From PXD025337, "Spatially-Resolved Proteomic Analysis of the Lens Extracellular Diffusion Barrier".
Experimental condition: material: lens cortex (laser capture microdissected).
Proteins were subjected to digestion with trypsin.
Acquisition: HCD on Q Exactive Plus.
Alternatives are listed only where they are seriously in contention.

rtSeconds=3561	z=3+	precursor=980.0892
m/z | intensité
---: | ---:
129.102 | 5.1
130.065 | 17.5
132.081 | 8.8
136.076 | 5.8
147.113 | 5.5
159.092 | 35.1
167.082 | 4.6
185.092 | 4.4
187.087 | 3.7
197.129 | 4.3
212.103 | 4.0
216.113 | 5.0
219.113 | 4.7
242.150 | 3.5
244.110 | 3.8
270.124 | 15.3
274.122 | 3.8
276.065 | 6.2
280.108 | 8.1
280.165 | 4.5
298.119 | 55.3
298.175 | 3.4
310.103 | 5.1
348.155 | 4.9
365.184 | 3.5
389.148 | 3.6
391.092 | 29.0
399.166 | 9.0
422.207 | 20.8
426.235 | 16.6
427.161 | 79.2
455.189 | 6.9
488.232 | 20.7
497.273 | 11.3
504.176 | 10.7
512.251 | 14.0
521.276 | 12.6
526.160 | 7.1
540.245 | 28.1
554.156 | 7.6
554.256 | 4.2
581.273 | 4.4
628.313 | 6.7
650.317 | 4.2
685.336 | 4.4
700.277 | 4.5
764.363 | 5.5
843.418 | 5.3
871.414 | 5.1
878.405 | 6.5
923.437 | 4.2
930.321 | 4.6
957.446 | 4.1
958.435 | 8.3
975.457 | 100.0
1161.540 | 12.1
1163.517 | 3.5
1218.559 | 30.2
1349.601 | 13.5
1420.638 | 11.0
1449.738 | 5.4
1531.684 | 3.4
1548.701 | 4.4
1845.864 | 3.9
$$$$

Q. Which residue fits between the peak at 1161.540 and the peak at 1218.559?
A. The spacing of 57.019 matches glycine (G), whose residue mass is 57.021.

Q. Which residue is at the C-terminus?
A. K (lysine).

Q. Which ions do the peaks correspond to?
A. 147.11 y1 | 365.18 y3 | 422.21 y4 | 521.28 y5 | 650.32 y6 | 764.36 y7 | 878.41 y8 | 975.46 y9 | 488.23 y9^2+ | 1161.54 y10 | 581.27 y10^2+ | 1218.56 y11 | 1349.60 y12 | 1420.64 y13 | 1548.70 y14 | 1845.86 y17 | 923.44 y17^2+ | 298.12 b2 | 427.16 b3 | 540.25 b4 | 700.28 b5 | 129.10 y1-H2O | 348.16 y3-NH3 | 957.45 y9-H2O | 958.44 y9-NH3 | 280.11 b2-H2O | 270.12 a2 | 399.17 a3 | 512.25 a4 | 167.08 internal PS-H2O | 185.09 internal PS | 212.10 internal PN | 216.11 internal GW-CO | 242.15 internal LQ | 244.11 internal GW | 274.12 internal IC[Carbamidomethyl] | 276.07 internal C[Carbamidomethyl]D | 280.17 internal PSL-H2O | 298.18 internal PSL | 389.15 internal IC[Carbamidomethyl]D | 391.09 internal C[Carbamidomethyl]DD | 426.24 internal PSLQ | 455.19 internal PNNE | 497.27 internal PSLQA | 504.18 internal IC[Carbamidomethyl]DD | 554.16 internal C[Carbamidomethyl]DDY | 554.26 internal PNNEV | 628.31 internal PSLQAM | 136.08 Imm-Y | 159.09 Imm-W

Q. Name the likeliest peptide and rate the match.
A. [Gln->pyro-Glu]-QWEIC[Carbamidomethyl]DDYPSLQAMGWPNNEVGSMK
Confidence: 99%
Not ruled out: none

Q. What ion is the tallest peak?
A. mz=975.457; ion=y9; description=the last 9 residues (PNNEVGSMK), charge 1+

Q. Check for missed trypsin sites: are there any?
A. No missed cleavages.

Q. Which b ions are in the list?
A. b2, b3, b4 and b5.

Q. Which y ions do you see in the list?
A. y1, y3, y4, y5, y6, y7, y8, y9, y10, y11, y12, y13, y14 and y17.